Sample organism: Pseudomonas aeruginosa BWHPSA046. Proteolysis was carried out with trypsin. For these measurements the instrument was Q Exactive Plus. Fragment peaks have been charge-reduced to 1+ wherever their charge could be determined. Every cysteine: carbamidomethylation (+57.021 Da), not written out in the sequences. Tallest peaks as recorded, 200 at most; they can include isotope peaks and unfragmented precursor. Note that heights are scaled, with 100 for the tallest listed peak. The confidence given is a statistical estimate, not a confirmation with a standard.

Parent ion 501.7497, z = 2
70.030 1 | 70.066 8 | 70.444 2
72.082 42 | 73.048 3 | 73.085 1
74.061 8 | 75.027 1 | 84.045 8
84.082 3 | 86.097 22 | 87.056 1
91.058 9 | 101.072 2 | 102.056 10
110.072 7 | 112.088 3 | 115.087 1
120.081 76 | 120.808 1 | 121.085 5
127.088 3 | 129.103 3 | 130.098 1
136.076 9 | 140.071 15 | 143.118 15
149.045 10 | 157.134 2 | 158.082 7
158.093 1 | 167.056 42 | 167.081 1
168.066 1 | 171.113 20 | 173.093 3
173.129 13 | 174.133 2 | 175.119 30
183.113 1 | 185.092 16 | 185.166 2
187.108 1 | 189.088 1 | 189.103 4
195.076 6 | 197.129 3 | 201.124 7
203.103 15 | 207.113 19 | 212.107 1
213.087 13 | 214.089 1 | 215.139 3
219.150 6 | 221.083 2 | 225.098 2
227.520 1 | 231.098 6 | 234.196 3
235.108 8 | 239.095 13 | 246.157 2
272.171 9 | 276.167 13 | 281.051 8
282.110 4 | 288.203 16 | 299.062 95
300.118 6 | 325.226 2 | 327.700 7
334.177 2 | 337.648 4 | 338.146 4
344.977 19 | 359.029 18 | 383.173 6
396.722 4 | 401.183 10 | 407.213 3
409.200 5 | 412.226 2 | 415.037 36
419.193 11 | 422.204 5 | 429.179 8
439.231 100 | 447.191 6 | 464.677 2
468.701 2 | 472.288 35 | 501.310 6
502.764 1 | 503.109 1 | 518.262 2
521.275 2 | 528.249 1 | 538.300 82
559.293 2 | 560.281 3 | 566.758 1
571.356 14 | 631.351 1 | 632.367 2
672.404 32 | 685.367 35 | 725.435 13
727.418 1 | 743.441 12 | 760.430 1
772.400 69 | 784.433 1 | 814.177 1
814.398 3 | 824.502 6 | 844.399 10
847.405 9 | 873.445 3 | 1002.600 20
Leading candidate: ETSFVYTR, 0.99
Mods: none
Matched intensity: 44%
Protein: NAD/NADP-dependent betaine aldehyde dehydrogenase (betB, Q9HTJ1)
Precursor neutral mass: 1001.485 Da
Residues the ladder does not order: none
Marked peaks: immonium V (72.082), immonium V isotope (73.085), immonium T (74.061), immonium E-18 (84.045), a1 (102.056), immonium R-17 (112.088), immonium F (120.081), immonium F isotope (121.085), immonium Y (136.076), y1-17 (158.093), y1 (175.119), int(TS) (189.088), a2 (203.103), int(SF-28) (207.113), b2-18 (213.087), b2-18 isotope (214.089), b2 (231.098), int(SF) (235.108), y2 (276.167), b3-18 (300.118), int(SFV) (334.177), y3-17 (422.204), y3 (439.231), b4-18 (447.191), y4-17 (521.275), y4 (538.300), y5 (685.367), y6 (772.400), y7 (873.445)